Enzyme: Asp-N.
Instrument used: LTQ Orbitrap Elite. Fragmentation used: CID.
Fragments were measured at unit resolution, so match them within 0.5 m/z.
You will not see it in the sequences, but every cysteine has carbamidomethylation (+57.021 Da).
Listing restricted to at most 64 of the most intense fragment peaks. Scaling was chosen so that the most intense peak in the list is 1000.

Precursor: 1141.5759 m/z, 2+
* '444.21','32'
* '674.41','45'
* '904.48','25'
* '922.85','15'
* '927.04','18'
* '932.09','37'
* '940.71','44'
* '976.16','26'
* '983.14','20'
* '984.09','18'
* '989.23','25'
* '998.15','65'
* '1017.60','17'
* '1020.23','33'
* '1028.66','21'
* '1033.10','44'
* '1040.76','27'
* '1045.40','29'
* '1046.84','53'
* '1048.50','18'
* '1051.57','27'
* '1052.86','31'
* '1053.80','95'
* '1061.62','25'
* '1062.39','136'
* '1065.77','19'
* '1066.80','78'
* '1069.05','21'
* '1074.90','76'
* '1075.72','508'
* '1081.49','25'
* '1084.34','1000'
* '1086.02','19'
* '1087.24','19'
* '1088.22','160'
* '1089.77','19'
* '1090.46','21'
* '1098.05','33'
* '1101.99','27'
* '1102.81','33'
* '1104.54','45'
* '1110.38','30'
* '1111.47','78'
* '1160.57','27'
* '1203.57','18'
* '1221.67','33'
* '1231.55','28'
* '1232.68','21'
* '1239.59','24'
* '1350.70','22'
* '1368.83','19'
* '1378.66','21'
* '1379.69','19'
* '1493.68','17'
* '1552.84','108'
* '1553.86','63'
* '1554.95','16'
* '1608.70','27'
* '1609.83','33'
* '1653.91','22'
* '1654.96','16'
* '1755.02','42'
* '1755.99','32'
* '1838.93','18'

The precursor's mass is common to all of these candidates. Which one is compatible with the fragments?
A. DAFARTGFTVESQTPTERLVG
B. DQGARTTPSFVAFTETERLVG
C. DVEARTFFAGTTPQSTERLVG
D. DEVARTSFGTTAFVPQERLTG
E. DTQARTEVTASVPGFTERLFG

Answer: B

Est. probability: 0.99
Identified fragments: y4 444.21, y6 674.41, y8 904.48, y9 1051.57, y11 1221.67, y14 1552.84, y15 1653.91, y16 1755.02, y19++ 1020.23, y20++ 1084.34, b10 1061.62, b11 1160.57, b12 1231.55, b13 1378.66, b15 1608.70, b17 1838.93, y10-H2O 1104.54, b12 13C 1232.68, b13 13C 1379.69, y14 13C 1553.86, y15 13C 1654.96, y16 13C 1755.99